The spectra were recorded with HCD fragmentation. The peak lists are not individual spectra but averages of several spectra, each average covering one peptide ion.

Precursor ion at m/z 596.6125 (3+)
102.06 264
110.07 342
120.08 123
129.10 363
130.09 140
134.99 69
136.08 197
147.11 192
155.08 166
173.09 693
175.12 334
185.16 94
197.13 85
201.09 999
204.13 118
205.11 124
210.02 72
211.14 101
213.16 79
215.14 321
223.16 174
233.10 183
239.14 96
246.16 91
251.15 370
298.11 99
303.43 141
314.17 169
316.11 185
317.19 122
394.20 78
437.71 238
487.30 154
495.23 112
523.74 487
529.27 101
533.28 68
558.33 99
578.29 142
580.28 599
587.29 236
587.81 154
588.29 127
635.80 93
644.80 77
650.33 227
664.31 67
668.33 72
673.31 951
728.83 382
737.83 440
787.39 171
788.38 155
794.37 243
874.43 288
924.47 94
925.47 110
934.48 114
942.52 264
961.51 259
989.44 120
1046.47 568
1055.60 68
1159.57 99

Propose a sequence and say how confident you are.
AEIEGEIGDSHM[+31.9898]GLAAR
Chance of being right: 99%

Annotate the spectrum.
{"Imm-E": 102.06, "Imm-H": 110.07, "a2": 173.09, "y1": 175.12, "b2": 201.09, "y2": 246.16, "EGE-H2O internal": 298.11, "b3": 314.17, "EGE internal": 316.11, "y3": 317.19, "y7++": 394.20, "y8++": 437.71, "y5": 487.30, "y9++": 495.23, "y10++": 523.74, "y11++": 580.28, "y12-H2O++": 635.80, "y12++": 644.80, "y6": 650.33, "y13-H2O++": 664.31, "y13++": 673.31, "y14-H2O++": 728.83, "y14++": 737.83, "y7": 787.39, "y7 13C": 788.38, "y15++": 794.37, "y8": 874.43, "y10": 1046.47}

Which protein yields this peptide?
Protein RecA (recA, P0A7G6), residues 154 to 170.

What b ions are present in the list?
b2 and b3.

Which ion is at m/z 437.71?
m/z 437.71 is labelled y8++, which refers to the last 8 residues (SHMGLAAR), charge 2+.

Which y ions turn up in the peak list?
y1, y2, y3, y5, y6, y7, y8, y9, y10, y11, y12, y13, y14 and y15.